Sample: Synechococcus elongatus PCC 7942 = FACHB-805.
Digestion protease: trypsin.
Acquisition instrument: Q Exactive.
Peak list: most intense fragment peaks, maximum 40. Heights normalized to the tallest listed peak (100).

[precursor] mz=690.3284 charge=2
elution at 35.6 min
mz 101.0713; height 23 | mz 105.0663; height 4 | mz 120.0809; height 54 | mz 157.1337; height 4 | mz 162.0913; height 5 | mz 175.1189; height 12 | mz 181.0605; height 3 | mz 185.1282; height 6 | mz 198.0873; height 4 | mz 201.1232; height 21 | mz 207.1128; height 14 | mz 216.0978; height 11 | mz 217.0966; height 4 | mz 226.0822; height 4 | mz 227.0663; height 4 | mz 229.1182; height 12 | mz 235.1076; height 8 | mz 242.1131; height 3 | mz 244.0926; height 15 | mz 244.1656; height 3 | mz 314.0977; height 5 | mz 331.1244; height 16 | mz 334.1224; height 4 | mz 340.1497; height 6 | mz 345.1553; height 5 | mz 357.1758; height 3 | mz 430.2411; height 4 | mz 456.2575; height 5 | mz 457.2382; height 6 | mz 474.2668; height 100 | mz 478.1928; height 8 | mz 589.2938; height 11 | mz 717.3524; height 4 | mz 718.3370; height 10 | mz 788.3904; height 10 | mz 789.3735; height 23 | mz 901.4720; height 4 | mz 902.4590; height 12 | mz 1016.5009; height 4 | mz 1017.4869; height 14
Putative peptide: FSQDLAQ[Deamidated]DPTTR, probability 95%
Modifications: deamidation on Q7
Chemical formula: C58H90N16O23
Mass error: +4.2 ppm
Matched intensity: 85%
Backbone bonds with an ion: 8 of 11
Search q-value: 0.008
Taxon: Synechococcus elongatus
Observed mass: 1378.642 Da
Explained peaks: 101.07 [imm. Q], 120.08 [imm. F], 157.13 [internal LA-CO], 175.12 [y1+], 185.13 [internal LA], 198.09 [internal SQ-H2O], 201.12 [internal DL-CO], 207.11 [a2+], 216.10 [internal SQ], 217.10 [b2-H2O+], 229.12 [internal DL], 235.11 [b2+], 244.09 [internal QD], 331.12 [internal SQD], 345.16 [b3-H2O+], 357.18 [internal QDL], 456.26 [y4-H2O+], 457.24 [y4-NH3+], 474.27 [y4+], 478.19 [b4+], 589.29 [y5+], 718.34 [y6+], 789.37 [y7+], 902.46 [y8+], 1017.49 [y9+]